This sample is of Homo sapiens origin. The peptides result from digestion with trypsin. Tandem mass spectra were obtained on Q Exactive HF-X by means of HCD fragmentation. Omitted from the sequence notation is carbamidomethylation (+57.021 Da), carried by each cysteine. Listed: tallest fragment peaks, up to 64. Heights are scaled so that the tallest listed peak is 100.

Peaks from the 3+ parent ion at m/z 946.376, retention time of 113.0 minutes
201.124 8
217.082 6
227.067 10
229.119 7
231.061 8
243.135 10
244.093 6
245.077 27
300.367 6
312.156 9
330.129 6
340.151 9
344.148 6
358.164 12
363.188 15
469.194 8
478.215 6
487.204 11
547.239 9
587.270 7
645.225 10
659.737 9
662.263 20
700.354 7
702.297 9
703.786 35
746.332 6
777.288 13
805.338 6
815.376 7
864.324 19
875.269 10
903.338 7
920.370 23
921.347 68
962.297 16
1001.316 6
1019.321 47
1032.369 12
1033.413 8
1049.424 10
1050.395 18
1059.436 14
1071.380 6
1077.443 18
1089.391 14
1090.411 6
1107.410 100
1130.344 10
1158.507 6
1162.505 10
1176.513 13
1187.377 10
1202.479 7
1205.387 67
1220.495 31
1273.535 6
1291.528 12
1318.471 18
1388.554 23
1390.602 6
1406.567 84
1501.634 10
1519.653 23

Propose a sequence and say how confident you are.
EDLESMDKEVDDILGEGSDDS[Phospho]DSEK, high, 99%

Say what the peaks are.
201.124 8 int(DL-CO)
217.082 6 a2
227.067 10 b2-H2O
229.119 7 int(DL)
231.061 8 int(DD)
243.135 10 int(LE)
244.093 6 int(GEG)
245.077 27 b2
300.367 6 unassigned
312.156 9 unassigned
330.129 6 int(VDD)
340.151 9 b3-H2O
344.148 6 int(EVD)
358.164 12 b3
363.188 15 y3
469.194 8 b4-H2O
478.215 6 y4
487.204 11 b4
547.239 9 y5-H3PO4
587.270 7 unassigned
645.225 10 unassigned
659.737 9 y12 2+
662.263 20 y6-H3PO4
700.354 7 unassigned
702.297 9 unassigned
703.786 35 b12 2+
746.332 6 unassigned
777.288 13 y7-H3PO4
805.338 6 unassigned
815.376 7 unassigned
864.324 19 y8-H3PO4
875.269 10 y7
903.338 7 unassigned
920.370 23 unassigned
921.347 68 y9-H3PO4
962.297 16 y8
1001.316 6 y9-H2O
1019.321 47 y9
1032.369 12 unassigned
1033.413 8 unassigned
1049.424 10 unassigned
1050.395 18 y10-H3PO4
1059.436 14 b9-H2O
1071.380 6 unassigned
1077.443 18 b9
1089.391 14 unassigned
1090.411 6 unassigned
1107.410 100 y11-H3PO4
1130.344 10 unassigned
1158.507 6 b10-H2O
1162.505 10 unassigned
1176.513 13 b10
1187.377 10 y11-H2O
1202.479 7 unassigned
1205.387 67 y11
1220.495 31 y12-H3PO4
1273.535 6 b11-H2O
1291.528 12 b11
1318.471 18 y12
1388.554 23 b12-H2O
1390.602 6 unassigned
1406.567 84 b12
1501.634 10 b13-H2O
1519.653 23 b13

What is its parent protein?
RNA polymerase II subunit A C-terminal domain phosphatase (CTDP1, Q9Y5B0), residues 852 to 876.

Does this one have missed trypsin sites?
1, after K8.

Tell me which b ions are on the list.
b2, b3, b4, b9, b10, b11, b12 and b13.

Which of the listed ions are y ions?
y3, y4, y7, y8, y9, y11 and y12.